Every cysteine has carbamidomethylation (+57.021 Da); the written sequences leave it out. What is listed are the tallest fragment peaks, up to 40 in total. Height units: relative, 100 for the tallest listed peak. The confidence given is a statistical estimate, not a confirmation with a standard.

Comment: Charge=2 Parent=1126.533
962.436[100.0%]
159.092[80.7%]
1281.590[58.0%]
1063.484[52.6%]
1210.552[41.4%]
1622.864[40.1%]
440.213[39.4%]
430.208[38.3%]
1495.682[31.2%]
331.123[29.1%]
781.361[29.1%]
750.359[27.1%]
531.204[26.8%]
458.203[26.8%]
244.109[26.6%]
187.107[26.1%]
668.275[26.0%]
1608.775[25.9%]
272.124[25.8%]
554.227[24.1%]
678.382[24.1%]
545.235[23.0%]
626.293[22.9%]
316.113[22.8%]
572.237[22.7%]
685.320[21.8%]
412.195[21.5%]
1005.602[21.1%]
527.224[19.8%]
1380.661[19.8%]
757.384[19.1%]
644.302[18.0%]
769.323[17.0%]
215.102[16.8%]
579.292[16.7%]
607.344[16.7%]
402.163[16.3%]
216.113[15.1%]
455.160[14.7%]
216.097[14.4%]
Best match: DVGWSVLDVAFTPDGNHFLY
Reliability: 99%
Not ruled out: nothing close
Mods: none
Elemental formula: C106H146N24O31
Calculated mass: 2251.0586 Da
Backbone bonds with an ion: 13 of 19
Matched peaks: 159.09: imm(W), 187.11: a2, 215.10: b2, 216.11: int. GW-CO, 244.11: int. GW, 272.12: b3, 430.21: a4, 458.20: b4, 527.22: b5-H2O, 545.24: b5, 579.29: y4, 626.29: b6-H2O, 644.30: b6, 668.28: int. PDGNHF, 750.36: y6, 757.38: b7, 962.44: y8, 1063.48: y9, 1210.55: y10, 1281.59: y11, 1380.66: y12, 1495.68: y13, 1608.78: y14

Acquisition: The sample material stems from Homo sapiens. Fragmented using HCD.